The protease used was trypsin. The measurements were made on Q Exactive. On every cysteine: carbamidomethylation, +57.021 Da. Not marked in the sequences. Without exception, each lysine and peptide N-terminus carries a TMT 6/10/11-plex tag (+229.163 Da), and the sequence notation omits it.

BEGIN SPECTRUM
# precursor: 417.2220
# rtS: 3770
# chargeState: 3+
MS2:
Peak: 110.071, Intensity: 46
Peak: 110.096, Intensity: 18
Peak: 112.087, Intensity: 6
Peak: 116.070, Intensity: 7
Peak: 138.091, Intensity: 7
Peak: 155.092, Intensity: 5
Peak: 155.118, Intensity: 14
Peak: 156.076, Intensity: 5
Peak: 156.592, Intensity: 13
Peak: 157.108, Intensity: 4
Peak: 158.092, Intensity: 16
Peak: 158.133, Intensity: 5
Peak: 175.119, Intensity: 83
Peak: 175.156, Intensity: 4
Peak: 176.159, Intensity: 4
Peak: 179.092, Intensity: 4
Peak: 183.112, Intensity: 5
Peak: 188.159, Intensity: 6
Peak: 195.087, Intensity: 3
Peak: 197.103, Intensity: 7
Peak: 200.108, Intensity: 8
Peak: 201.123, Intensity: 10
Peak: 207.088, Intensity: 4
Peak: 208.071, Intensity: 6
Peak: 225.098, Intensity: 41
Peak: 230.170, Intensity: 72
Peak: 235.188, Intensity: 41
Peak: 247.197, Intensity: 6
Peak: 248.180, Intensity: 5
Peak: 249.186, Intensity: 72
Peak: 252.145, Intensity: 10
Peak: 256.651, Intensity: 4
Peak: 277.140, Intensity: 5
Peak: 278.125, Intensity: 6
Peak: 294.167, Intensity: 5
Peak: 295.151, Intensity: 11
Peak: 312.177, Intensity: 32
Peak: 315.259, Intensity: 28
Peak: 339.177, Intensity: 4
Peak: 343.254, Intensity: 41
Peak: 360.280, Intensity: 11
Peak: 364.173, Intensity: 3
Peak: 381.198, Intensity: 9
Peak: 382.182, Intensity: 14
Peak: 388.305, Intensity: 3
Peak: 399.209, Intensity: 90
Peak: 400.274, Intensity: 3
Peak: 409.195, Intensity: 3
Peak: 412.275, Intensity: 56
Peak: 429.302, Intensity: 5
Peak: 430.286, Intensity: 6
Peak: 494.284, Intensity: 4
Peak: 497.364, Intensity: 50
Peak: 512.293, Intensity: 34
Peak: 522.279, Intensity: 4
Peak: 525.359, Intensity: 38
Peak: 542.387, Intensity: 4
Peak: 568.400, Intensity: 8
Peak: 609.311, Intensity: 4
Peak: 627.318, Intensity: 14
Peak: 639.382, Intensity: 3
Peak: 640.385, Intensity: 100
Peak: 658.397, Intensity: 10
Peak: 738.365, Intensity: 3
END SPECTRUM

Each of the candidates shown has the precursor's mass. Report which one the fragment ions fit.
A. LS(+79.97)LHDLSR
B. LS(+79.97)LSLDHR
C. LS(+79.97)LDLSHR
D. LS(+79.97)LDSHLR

(C)
The b and y ion matches total 3 for A, 5 for B, 10 for C and 6 for D.

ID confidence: 99%
Peak assignments: 110.071 (imm. H), 112.087 (imm. R-NH3), 156.592 (y2++), 157.108 (y1-H2O+), 158.092 (y1-NH3+), 175.119 (y1+), 183.112 (internal-LS-H2O), 197.103 (internal-SH-CO), 200.108 (y3++), 201.123 (internal-LS), 207.088 (internal-SH-H2O), 225.098 (internal-SH), 230.170 (cleaved tag), 256.651 (y4++), 294.167 (y2-H2O+), 295.151 (y2-NH3+), 312.177 (y2+), 315.259 (a1+), 343.254 (b1+), 381.198 (y3-H2O+), 382.182 (y3-NH3+), 399.209 (y3+), 412.275 (b2-H3PO4+), 494.284 (y4-H2O+), 512.293 (y4+), 525.359 (b3-H3PO4+), 609.311 (y5-H2O+), 627.318 (y5+), 640.385 (b4-H3PO4+), 738.365 (b4+)